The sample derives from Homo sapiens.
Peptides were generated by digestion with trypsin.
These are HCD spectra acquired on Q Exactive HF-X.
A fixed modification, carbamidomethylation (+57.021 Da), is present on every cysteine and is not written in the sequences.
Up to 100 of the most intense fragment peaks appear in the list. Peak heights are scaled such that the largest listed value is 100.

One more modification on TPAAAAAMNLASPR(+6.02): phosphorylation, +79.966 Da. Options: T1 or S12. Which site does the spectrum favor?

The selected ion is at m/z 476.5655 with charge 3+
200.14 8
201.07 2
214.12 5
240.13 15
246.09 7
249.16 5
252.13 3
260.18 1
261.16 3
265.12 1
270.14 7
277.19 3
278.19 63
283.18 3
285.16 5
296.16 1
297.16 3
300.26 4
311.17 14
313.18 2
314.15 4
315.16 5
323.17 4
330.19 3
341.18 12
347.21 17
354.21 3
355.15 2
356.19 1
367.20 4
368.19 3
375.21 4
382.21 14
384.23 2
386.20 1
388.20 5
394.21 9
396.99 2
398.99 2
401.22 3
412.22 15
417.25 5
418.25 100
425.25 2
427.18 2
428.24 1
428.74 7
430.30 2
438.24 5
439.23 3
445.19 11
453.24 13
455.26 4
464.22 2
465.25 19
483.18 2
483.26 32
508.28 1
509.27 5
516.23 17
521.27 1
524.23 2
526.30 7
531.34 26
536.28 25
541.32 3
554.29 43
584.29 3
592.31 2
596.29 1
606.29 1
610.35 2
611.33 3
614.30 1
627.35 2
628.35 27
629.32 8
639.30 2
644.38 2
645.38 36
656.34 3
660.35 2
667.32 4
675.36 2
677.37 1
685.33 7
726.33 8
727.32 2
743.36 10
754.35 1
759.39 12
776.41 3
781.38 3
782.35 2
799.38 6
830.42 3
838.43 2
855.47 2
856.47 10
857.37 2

The location is S12: TPAAAAAMNLAS(+79.97)PR(+6.02). The signal assigned to b6 at 483.26, y4 at 516.23 and b7 at 554.29 is compatible with S12 and not with T1.

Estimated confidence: 99%
Identified fragments: AAA internal 214.12 | PAA internal 240.13 | MN internal 246.09 | b3-H2O 252.13 | y2-H2O 260.18 | y2-NH3 261.16 | b3 270.14 | y2 278.19 | AAAA internal 285.16 | PAAA internal 311.17 | y5(2+) 315.16 | b4-H2O 323.17 | b4 341.18 | y3-H3PO4 347.21 | PAAAA internal 382.21 | b5-H2O 394.21 | b5 412.22 | y4-H3PO4 418.25 | y3-H2O 427.18 | y3 445.19 | PAAAAA internal 453.24 | a6 455.26 | y8-H2O(2+) 464.22 | b6-H2O 465.25 | b6 483.26 | y4 516.23 | a7 526.30 | y5-H3PO4 531.34 | b7-H2O 536.28 | b7 554.29 | y12-H2O(2+) 606.29 | y6-H3PO4 645.38 | b8-H2O 667.32 | b8 685.33 | y6-NH3 726.33 | y6 743.36 | y7-H3PO4 776.41 | b9-NH3 782.35 | b9 799.38 | y7-NH3 857.37